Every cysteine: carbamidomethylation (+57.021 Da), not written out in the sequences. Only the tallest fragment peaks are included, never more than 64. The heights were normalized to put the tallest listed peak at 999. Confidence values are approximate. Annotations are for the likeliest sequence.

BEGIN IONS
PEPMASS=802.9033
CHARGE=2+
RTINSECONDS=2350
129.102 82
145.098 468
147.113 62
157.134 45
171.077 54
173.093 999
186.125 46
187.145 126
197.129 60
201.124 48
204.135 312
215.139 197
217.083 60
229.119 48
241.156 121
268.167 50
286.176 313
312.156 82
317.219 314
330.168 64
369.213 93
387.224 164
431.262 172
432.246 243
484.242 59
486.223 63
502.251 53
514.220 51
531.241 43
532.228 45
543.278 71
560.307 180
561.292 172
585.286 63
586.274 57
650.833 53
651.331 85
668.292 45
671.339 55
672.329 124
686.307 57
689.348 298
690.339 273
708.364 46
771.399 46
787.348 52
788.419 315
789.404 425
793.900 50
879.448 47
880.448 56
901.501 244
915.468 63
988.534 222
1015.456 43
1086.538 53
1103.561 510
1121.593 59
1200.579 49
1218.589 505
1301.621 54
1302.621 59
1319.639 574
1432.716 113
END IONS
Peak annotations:
y1-H2O	129.102
a2	145.098
y1	147.113
b2	173.093
y2-H2O	186.125
int(LT-CO)	187.145
int(LT-H2O)	197.129
int(SI)	201.124
y2	204.135
int(LT)	215.139
int(TD)	217.083
int(VE)	229.119
b3-H2O	268.167
b3	286.176
int(LTD-H2O)	312.156
y3	317.219
int(LTD)	330.168
b4-H2O	369.213
b4	387.224
y4	431.262
b5-H2O	484.242
int(EENL)	486.223
b5	502.251
y5-NH3	543.278
y5	560.307
y6-H2O	671.339
b7-H2O	686.307
y6	689.348
y7	788.419
p-H2O(2+)	793.900
y8	901.501
y9	988.534
y10-NH3	1086.538
y10	1103.561
y11-H2O	1200.579
y11	1218.589
y12-H2O	1301.621
y12-NH3	1302.621
y12	1319.639
y13	1432.716
Possible peptides:
* TALTDN(deam)SIVEENLGK, probability 99%
Modifications: deamidation on N6 | Elemental formula: C67H113N17O28 | Theoretical neutral mass: 1603.7941 Da | Precursor mass error: -1.3 ppm | Bonds covered: 13 of 14 | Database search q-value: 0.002 | From protein: 60S ribosomal protein L7 (FUG_LOCUS477604, A0A4E9EIP7) | Protein positions: 208-222 | Organism: Gibberella zeae

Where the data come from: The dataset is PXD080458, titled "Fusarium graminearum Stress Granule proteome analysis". The sample derives from Fusarium graminearum. The study characterises heat shock-induced stress granule-like structures in the wheat pathogen Fusarium graminearum, using purification followed by RNA-seq and proteomics. Proteins in the stress granule-enriched fraction were compared with whole-cell lysate under heat shock to find putative stress granule components, such as the mRNA export factor FgYra1. Sample details: extract: stress granule-enriched fraction. The peptides come from proteins digested with trypsin. Instrument for these spectra: Q Exactive.